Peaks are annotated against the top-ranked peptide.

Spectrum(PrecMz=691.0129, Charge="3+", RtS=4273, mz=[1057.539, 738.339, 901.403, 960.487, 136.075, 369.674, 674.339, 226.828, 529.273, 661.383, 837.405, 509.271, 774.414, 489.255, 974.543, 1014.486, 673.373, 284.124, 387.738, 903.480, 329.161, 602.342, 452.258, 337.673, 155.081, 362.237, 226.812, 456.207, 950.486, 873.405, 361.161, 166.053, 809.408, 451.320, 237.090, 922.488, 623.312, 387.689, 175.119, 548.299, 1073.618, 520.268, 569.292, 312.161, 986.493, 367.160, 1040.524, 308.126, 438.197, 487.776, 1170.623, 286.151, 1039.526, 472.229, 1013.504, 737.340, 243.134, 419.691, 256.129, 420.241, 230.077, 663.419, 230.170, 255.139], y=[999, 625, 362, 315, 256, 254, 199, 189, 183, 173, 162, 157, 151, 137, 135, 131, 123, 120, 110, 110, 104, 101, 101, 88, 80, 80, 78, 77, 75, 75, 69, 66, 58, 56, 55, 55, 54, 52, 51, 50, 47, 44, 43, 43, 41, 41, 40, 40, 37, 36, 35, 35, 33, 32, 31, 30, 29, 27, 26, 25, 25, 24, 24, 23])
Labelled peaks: 175.119 y1 +R | 489.255 y3 +WQ | 602.342 y4 +I | 673.373 y5 +A | 960.487 y8 +GET | 1057.539 y9 +P | 529.273 y9(2+) | 1170.623 y10 +L | 362.237 b1 +[TMTpro]-G | 509.271 b2 +M[Oxidation] | 623.312 b3 +N | 738.339 b4 +D | 901.403 b5 +Y | 1014.486 b6 +L | 286.151 y2-17 | 472.229 y3-17 | 1039.526 y9-18 | 520.268 y9-18(2+) | 674.339 b4-64 | 837.405 b5-64 | 950.486 b6-64 | 873.405 a5 | 986.493 a6 | 155.081 internal-PG | 230.077 internal-ND | 284.124 internal-PGE | 456.207 internal-PGETA | 569.292 internal-PGETAI | 136.075 Imm-Y | 1040.524 y9-18 13C
Interpretation: [TMTpro]-GM[Oxidation]NDYLPGETAIWQR
Estimated confidence: secure, 99%
Runners-up: n/a
Mods: a TMTpro tag on the N-terminus and oxidation on M2; Elemental formula: C85[13C]7H140N22[15N]2O28S; Mass error: +0.2 ppm; Bonds covered: 11 of 14; Neutral mass: 2070.017 Da

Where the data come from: The enzyme used for digestion was trypsin. Instrument = Orbitrap Fusion Lumos.